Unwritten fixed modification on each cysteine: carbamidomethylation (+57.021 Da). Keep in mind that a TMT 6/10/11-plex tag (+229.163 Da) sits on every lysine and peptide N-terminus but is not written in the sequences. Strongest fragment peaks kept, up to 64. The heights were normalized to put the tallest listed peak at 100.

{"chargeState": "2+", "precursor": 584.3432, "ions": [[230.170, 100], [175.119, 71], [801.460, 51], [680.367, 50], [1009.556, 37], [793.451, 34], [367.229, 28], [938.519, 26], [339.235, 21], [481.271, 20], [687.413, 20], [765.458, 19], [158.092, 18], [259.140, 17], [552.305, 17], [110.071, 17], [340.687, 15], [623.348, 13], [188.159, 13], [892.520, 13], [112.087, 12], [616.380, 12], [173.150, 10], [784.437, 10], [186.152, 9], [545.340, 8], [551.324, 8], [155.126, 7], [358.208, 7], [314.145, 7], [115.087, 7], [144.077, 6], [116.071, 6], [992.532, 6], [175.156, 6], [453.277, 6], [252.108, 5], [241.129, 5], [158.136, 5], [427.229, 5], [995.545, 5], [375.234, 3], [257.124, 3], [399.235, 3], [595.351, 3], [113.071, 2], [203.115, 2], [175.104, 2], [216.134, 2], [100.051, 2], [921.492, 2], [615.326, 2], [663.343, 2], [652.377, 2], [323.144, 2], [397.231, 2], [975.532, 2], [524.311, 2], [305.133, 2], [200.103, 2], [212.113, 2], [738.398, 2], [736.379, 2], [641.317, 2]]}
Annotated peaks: 175.119 (y1), 375.234 (y3), 545.340 (y5), 616.380 (y6), 687.413 (y7), 801.460 (y8), 367.229 (b1), 481.271 (b2), 552.305 (b3), 623.348 (b4), 680.367 (b5), 340.687 (b5²⁺), 793.451 (b6), 397.231 (b6²⁺), 892.520 (b7), 158.092 (y1-NH3), 259.140 (y2-NH3), 358.208 (y3-NH3), 784.437 (y8-NH3), 663.343 (b5-NH3), 339.235 (a1), 453.277 (a2), 524.311 (a3), 595.351 (a4), 765.458 (a6), 200.103 (int AAG), 257.124 (int NAA), 314.145 (int NAAG), 110.071 (imm(H)), 112.087 (imm(R-NH3)), 230.170 (tag ion)
Peptide candidates:
1) HNAAGLVTR: 99%
PTMs: only the fixed ones
Elemental formula: C47[13C]4H87N16[15N]O14
Calculated monoisotopic mass: 1166.6723 Da
Mass error: -0.4 ppm
Backbone bonds with an ion: 8 of 8
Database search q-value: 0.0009
Taxon: Homo sapiens
Order not fixed by the main ion series: none

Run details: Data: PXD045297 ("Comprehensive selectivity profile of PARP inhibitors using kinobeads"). Species of origin: Homo sapiens. Sample conditions: material: lysate mix of HEK293, K-562, HepG2 cells and placenta; method: kinobeads pull-down, TMT labelled. Proteins were proteolysed with trypsin.